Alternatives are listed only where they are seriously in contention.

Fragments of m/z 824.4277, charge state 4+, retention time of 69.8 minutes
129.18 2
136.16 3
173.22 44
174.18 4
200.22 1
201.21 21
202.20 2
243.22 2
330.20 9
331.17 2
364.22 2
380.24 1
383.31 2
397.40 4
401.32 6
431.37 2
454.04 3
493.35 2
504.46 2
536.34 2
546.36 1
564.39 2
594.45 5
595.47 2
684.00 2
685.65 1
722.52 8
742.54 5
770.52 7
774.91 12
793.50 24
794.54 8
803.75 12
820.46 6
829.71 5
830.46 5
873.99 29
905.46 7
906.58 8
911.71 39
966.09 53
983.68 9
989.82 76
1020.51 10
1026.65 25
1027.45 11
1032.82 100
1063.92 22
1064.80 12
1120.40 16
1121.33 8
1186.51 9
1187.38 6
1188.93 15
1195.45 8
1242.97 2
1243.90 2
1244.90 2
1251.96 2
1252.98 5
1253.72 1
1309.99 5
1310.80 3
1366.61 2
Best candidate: SLEAYLNQHLSGFGAEREATLTIAQYRAGK
Estimated confidence: firm
Runners-up: none close
PTMs: none
Chemical formula: C145H228N42O46
Calculated monoisotopic mass: 3293.6793 Da
Error: +0.7 ppm
Share of listed intensity explained: 35%
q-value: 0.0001
Protein match: Acyl-CoA dehydrogenase family member 11 (ACAD11, Q709F0)
Position in protein: 24-53
Organism: Homo sapiens
Precursor neutral mass: 3293.682 Da
Order taken from the database: S1-L2, Y5-L6, L10-S11, G12-L21, R27-K30
Fragment matches: 173.22 (a2), 793.50 (y7), 1063.92 (y20^2 or y29-H2O^3), 201.21 (b2), 1120.40 (y21^2), 1188.93 (y22^2), 1020.51 (y19^2), 330.20 (b3), 1186.51 (b22-H2O^2 or b22-NH3^2), 722.52 (y6), 906.58 (y8), 1195.45 (b22^2), 794.54 (y7 isotope), 401.32 (b4), 594.45 (y5), 1309.99 (y24^2), 1252.98 (y23^2), 397.40 (y7^2), 136.16 (immonium Y), 454.04 (y8^2), 504.46 (y9^2), 595.47 (y5 isotope), 129.18 (y1-H2O), 1243.90 (y23-H2O^2), 431.37 (y4)

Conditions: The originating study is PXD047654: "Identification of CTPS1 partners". The material is from Homo sapiens. Sample conditions: strain: HEK293T; material: cells; extract: GFP-Trap immunoprecipitate, on-bead tryptic digest. The protease here was trypsin. Mass spectrometer: Orbitrap Fusion. Fragmentation method: HCD. Fragment tolerance: 0.5 m/z.